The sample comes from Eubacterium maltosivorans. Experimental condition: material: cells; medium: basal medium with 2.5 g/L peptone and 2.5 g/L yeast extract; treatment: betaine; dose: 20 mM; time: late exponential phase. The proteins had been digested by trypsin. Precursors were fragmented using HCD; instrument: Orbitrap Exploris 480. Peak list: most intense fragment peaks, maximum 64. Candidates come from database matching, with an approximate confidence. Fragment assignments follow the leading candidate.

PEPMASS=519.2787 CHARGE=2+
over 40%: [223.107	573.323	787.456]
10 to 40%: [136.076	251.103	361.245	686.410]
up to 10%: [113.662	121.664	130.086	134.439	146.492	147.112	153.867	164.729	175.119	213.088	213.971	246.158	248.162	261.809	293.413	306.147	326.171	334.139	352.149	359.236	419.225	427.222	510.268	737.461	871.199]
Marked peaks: [(147.112, "y1 +K"), (248.162, "y2 +T"), (361.245, "y3 +L"), (573.323, "y5 +PD"), (686.410, "y6 +L"), (787.456, "y7 +T"), (251.103, "b2 +SY"), (352.149, "b3 +T"), (130.086, "y1-NH3"), (334.139, "b3-H2O"), (223.107, "a2"), (510.268, "p-H2O++"), (213.088, "int(PD)"), (326.171, "int(LPD)"), (427.222, "int(TLPD)"), (136.076, "imm(Y)")]
Top candidate: SYTLPDLTK
How sure: firm
Alternatives: none
Mods: none
Chemical formula: C47H76N10O16
Error: -1.2 ppm
Protein match: Trimethylamine methyltransferase (CPZ25_013865, A0A4P9C9U6)
Residues: 461-469
Taxon: Eubacterium maltosivorans
Observed mass: 1036.543 Da
Peptide ends: one end was not made by the enzyme
Stretches of unproven order: S1-Y2, P5-D6